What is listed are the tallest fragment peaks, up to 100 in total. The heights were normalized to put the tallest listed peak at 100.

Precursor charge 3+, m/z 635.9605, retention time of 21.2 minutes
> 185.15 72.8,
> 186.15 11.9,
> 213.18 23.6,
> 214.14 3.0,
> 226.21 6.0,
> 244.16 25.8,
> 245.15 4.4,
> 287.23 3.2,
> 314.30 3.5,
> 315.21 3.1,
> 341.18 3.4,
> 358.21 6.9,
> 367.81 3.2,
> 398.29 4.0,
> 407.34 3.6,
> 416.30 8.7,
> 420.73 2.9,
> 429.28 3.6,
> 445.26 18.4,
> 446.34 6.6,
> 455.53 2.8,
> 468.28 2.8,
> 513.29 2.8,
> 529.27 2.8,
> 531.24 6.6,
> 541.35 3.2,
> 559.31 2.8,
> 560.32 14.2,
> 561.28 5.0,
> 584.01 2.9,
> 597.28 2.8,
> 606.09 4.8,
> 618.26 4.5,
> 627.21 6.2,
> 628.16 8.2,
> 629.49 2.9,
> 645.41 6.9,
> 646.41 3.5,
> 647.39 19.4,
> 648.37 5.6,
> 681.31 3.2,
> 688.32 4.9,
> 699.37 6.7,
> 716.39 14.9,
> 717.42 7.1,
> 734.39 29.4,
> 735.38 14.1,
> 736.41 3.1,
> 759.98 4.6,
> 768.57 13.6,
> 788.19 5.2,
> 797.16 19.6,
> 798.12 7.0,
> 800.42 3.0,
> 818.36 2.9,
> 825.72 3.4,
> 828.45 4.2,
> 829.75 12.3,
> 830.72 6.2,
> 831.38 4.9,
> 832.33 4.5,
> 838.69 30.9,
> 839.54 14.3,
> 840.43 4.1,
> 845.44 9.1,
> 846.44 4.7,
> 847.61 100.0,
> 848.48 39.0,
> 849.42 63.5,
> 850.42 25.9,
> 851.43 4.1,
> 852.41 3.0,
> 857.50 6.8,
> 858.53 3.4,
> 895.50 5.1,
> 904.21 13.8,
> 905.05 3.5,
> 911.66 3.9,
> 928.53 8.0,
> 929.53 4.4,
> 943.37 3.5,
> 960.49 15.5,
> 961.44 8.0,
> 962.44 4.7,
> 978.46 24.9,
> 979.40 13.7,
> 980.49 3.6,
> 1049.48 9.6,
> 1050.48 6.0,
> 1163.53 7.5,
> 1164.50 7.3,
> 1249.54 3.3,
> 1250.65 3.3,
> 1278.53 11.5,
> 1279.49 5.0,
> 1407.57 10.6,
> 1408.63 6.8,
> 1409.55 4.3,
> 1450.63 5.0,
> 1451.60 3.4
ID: VITGKEDNAEDSSDSNPK (prob. 99%)
PTMs: none
Explained intensity: 66%
Cleavages seen: 16 of 17
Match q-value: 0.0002
Residues the ladder does not order: P17-K18
Peak labels: 185.15 [a2]; 213.18 [b2]; 226.21 [y2-H2O]; 244.16 [y2]; 314.30 [b3]; 341.18 [y3-NH3]; 358.21 [y3]; 429.28 [b8^2]; 445.26 [y4]; 446.34 [y4 13C]; 529.27 [b10^2]; 560.32 [y5]; 561.28 [y5 13C]; 647.39 [y6]; 648.37 [y6 13C]; 716.39 [y7-H2O]; 734.39 [y7]; 735.38 [y7 13C]; 768.57 [y14^2]; 797.16 [y15^2]; 831.38 [y8-H2O]; 838.69 [y16-H2O^2]; 847.61 [y16^2]; 849.42 [y8]; 850.42 [y8 13C]; 857.50 [b8]; 858.53 [b8 13C]; 904.21 [y17^2]; 928.53 [b9]; 929.53 [b9 13C]; 978.46 [y9]; 979.40 [y9 13C]; 1049.48 [y10]; 1050.48 [y10 13C]; 1163.53 [y11]; 1278.53 [y12]; 1279.49 [y12 13C]; 1407.57 [y13]; 1408.63 [y13 13C]

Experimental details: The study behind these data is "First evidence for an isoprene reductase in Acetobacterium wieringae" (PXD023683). Digestion was done with trypsin. Instrument: Orbitrap Fusion Lumos; fragmentation: HCD. Expect fragment mass errors of up to 0.5 m/z.